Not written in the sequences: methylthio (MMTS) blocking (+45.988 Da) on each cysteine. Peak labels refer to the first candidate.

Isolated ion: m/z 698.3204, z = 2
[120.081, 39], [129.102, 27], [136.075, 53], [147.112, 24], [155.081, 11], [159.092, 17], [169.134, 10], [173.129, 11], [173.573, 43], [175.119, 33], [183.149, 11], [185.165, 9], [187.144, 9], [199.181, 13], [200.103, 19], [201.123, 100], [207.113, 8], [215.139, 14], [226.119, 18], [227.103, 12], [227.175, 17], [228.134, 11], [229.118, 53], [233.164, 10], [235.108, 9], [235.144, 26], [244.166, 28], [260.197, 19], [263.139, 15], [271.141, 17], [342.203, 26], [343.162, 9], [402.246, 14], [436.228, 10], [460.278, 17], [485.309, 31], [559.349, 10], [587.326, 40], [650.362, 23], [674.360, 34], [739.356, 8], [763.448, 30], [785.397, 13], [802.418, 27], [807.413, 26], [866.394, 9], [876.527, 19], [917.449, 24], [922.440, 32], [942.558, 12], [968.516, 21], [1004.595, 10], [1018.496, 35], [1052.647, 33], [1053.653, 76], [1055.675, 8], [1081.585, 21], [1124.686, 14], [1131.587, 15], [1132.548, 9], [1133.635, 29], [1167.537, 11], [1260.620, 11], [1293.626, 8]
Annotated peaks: {"y1-H2O": 129.102, "y1": 147.112, "a2": 201.123, "b2": 229.118, "y2": 260.197, "b3": 343.162, "y4": 460.278, "y5": 559.349, "y7": 807.413, "y8": 922.440}
Candidate: DLNMDCVVAEIK - high
Mods: only the fixed ones
Intensity explained: 23%

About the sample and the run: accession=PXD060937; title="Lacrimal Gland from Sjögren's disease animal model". Sample organism: Mus musculus. Experimental condition: material: lacrimal gland; strain: BALB/c; health: healthy control; time: 38 weeks of age; extract: urea lysate, S-Trap tryptic digest. Proteins were proteolysed with trypsin. Acquired on Orbitrap Fusion ETD with HCD.